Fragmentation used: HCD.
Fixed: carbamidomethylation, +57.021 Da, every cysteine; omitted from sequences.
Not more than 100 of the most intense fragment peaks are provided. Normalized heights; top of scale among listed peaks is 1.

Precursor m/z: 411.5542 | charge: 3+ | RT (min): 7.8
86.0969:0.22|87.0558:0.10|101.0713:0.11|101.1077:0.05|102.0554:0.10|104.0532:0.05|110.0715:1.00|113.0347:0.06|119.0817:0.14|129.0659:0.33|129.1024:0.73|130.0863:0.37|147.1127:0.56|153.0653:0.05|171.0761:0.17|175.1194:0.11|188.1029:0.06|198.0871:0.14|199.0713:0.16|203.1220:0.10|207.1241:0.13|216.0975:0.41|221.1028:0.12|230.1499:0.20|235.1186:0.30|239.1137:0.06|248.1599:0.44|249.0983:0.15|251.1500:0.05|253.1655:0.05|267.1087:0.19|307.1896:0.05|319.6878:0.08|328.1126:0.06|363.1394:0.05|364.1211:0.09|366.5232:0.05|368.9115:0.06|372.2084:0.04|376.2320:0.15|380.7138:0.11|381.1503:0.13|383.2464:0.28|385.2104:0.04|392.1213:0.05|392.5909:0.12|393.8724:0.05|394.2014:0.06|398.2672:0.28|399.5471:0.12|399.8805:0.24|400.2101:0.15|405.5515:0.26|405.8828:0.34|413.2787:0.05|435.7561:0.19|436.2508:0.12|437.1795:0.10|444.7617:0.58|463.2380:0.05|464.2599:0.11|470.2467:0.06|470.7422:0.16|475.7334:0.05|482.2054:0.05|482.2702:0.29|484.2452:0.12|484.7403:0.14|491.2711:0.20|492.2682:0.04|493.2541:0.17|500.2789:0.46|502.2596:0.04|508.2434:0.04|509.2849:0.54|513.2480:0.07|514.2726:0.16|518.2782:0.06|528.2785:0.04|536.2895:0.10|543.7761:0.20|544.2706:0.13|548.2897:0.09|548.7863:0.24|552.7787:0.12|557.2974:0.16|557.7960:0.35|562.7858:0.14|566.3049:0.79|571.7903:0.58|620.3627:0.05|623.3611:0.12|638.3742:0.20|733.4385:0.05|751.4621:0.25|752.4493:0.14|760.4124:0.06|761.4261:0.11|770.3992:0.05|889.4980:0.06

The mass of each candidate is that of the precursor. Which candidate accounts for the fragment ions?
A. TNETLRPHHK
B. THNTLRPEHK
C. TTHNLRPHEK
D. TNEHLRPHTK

Candidate D, TNEHLRPHTK. Series b and y, matched ions: 7 for A, 4 for B, 3 for C and 14 for D.

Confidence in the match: secure, 99%
Peak annotations:
immonium H: 110.0715
y9^2+: 566.3049
y1-18: 129.1024
y7^2+: 444.7617
y1: 147.1127
y8^2+: 509.2849
y8-18^2+: 500.2789
y2: 248.1599
b2: 216.0975
y1-17: 130.0863
y9-17^2+: 557.7960
p-17^3+: 405.8828
PH internal: 235.1186
y4: 482.2702
p-18^3+: 405.5515
y6: 751.4621
immonium L/I: 86.0969
y2-18: 230.1499
y5: 638.3742
b9^2+: 543.7761
EH internal: 267.1087
y7-18^2+: 435.7561
b8^2+: 493.2541
b2-17: 199.0713
y9-18^2+: 557.2974
EH-18 internal: 249.0983
y6^2+: 376.2320
b8-17^2+: 484.7403
b2-18: 198.0871
NEH internal: 381.1503
PH-28 internal: 207.1241
y7-17^2+: 436.2508
HT-18 internal: 221.1028
b8-18^2+: 484.2452
y4-18: 464.2599
immonium N: 87.0558
immonium E: 102.0554
y5^2+: 319.6878
b3-17: 328.1126
a2: 188.1029
HT internal: 239.1137
NEH-18 internal: 363.1394
HL internal: 251.1500
immonium K: 101.1077
y5-18: 620.3627
b4: 482.2054
y6-18: 733.4385
RPHT internal: 492.2682